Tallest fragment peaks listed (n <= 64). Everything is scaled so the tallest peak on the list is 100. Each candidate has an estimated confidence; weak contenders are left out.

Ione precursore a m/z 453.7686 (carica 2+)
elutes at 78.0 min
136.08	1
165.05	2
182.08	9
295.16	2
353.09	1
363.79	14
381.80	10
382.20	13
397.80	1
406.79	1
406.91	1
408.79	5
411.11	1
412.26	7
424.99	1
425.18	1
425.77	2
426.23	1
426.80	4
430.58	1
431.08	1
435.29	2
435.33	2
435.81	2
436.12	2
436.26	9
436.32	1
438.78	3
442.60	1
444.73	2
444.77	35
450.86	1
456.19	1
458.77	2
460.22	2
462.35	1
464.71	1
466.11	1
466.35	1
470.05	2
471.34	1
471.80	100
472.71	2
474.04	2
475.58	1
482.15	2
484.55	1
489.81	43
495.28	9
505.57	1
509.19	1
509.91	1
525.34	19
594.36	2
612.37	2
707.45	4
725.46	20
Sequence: IQAVLSLY
Reliability: moderate, 65%
Also possible: IVQALSLY (very low, 15%); GALLGLSLY (very low, 10%); ALGIGLSLY (very low, 10%)
The evidence is split between these peptides.
Neutral mass: 905.523 Da
Fragment assignments under the best match:
136.08	1 [immonium Y]
165.05	2 [n/a]
182.08	9 [y1]
295.16	2 [y2]
353.09	1 [n/a]
363.79	14 [n/a]
381.80	10 [n/a]
382.20	13 [y3]
397.80	1 [n/a]
406.79	1 [n/a]
406.91	1 [n/a]
408.79	5 [n/a]
411.11	1 [n/a]
412.26	7 [b4]
424.99	1 [n/a]
425.18	1 [n/a]
425.77	2 [n/a]
426.23	1 [n/a]
426.80	4 [n/a]
430.58	1 [n/a]
431.08	1 [n/a]
435.29	2 [n/a]
435.33	2 [n/a]
435.81	2 [n/a]
436.12	2 [n/a]
436.26	9 [n/a]
436.32	1 [n/a]
438.78	3 [n/a]
442.60	1 [n/a]
444.73	2 [n/a]
444.77	35 [n/a]
450.86	1 [n/a]
456.19	1 [n/a]
458.77	2 [n/a]
460.22	2 [n/a]
462.35	1 [n/a]
464.71	1 [n/a]
466.11	1 [n/a]
466.35	1 [n/a]
470.05	2 [n/a]
471.34	1 [n/a]
471.80	100 [n/a]
472.71	2 [n/a]
474.04	2 [n/a]
475.58	1 [n/a]
482.15	2 [n/a]
484.55	1 [n/a]
489.81	43 [n/a]
495.28	9 [y4]
505.57	1 [n/a]
509.19	1 [n/a]
509.91	1 [n/a]
525.34	19 [b5]
594.36	2 [n/a]
612.37	2 [b6]
707.45	4 [b7-18]
725.46	20 [b7]

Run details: Organism of origin: Homo sapiens. Sample conditions: material: tumor tissue; clinical group: clear cell renal cell carcinoma; extract: HLA class I peptides (W6/32 immunoprecipitation). Sample preparation did not include digestion with a protease. MS2 spectra: CID, acquired on LTQ Orbitrap.